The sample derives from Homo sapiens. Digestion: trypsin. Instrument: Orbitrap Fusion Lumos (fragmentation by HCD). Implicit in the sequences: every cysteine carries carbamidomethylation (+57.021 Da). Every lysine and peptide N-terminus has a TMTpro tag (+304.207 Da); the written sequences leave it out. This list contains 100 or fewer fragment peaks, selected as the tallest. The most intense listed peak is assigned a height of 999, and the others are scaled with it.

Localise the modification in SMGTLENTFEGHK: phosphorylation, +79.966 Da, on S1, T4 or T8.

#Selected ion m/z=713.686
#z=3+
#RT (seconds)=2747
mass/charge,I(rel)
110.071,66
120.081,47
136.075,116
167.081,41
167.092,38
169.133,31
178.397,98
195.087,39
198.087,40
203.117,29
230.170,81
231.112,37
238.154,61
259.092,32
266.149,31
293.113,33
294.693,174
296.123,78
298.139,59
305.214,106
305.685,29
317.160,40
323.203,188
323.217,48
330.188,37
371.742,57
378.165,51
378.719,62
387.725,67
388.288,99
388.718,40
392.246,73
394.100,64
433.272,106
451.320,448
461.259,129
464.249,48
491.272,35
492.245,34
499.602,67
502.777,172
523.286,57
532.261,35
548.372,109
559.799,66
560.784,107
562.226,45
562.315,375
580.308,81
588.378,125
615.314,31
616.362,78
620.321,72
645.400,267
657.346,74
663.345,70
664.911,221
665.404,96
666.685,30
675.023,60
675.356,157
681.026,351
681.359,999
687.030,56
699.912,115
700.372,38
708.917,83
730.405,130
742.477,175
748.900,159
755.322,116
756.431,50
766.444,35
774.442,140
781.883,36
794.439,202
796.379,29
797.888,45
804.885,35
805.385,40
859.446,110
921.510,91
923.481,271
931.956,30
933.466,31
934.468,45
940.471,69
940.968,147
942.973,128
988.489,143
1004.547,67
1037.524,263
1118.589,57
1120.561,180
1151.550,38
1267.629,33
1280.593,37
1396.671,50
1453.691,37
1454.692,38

Result: site T8, SMGTLENT(+79.97)FEGHK. Judged by b5 at 794.439, b6 at 923.481 and b7 at 1037.524, the fit is to T8 and not to T4. b5 at 794.439, b6 at 923.481 and b7 at 1037.524: consistent with T8, not with S1.

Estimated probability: 99%
Explained peaks:
110.071	imm(H)
120.081	imm(F)
167.092	internal GH-CO
195.087	internal GH
294.693	y2 2+
305.214	whole tag
323.203	y3 2+
378.719	y4-H2O 2+
387.725	y4 2+
392.246	b1
451.320	y1
461.259	y5 2+
502.777	y6-H3PO4 2+
523.286	b2
559.799	y7-H3PO4 2+
580.308	b3
588.378	y2
645.400	y3
663.345	b4-H2O
681.026	precursor-H3PO4 3+
681.359	b4
756.431	y4-H2O
766.444	a5
774.442	y4
794.439	b5
921.510	y5
923.481	b6
1004.547	y6-H3PO4
1037.524	b7
1118.589	y7-H3PO4
1120.561	b8-H3PO4
1267.629	b9-H3PO4
1396.671	b10-H3PO4
1453.691	b11-H3PO4
1454.692	b11-H3PO4 iso1